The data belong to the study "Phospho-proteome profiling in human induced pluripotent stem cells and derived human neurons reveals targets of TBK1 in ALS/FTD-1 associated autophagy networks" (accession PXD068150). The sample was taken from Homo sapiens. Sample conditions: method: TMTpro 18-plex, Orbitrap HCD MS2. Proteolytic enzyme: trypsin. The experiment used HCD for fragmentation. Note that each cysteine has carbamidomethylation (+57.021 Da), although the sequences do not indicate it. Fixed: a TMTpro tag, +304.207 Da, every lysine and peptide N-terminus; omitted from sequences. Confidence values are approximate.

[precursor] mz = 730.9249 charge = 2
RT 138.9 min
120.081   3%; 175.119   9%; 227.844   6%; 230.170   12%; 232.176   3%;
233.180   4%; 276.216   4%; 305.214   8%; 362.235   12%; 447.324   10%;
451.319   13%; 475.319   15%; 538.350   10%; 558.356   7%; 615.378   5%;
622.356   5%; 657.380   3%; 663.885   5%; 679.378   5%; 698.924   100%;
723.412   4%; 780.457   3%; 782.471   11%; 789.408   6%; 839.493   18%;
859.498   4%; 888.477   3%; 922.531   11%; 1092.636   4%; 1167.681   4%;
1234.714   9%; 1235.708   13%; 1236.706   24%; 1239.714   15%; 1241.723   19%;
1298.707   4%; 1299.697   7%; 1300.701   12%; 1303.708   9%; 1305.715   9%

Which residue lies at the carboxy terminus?
Lysine, i.e. K.

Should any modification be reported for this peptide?
Yes. Present: oxidation on M3.

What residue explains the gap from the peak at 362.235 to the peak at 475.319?
The residue matching the gap of 113.084 is leucine or isoleucine (L/I), residue mass 113.084.

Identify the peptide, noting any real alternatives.
GLM[Oxidation]GPFSK [0.99]

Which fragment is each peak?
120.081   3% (immonium F); 175.119   9% (none); 227.844   6% (none); 230.170   12% (none); 232.176   3% (none);
233.180   4% (none); 276.216   4% (none); 305.214   8% (tag ion); 362.235   12% (b(1)); 447.324   10% (a(2));
451.319   13% (y(1)); 475.319   15% (b(2)); 538.350   10% (y(2)); 558.356   7% (b(3)-CH4SO); 615.378   5% (b(4)-CH4SO);
622.356   5% (b(3)); 657.380   3% (none); 663.885   5% (none); 679.378   5% (b(4)); 698.924   100% (p-CH4SO^2+);
723.412   4% (none); 780.457   3% (none); 782.471   11% (y(4)); 789.408   6% (none); 839.493   18% (y(5));
859.498   4% (b(6)-CH4SO); 888.477   3% (none); 922.531   11% (y(6)-CH4SO); 1092.636   4% (none); 1167.681   4% (none);
1234.714   9% (none); 1235.708   13% (none); 1236.706   24% (none); 1239.714   15% (none); 1241.723   19% (none);
1298.707   4% (none); 1299.697   7% (none); 1300.701   12% (none); 1303.708   9% (none); 1305.715   9% (none)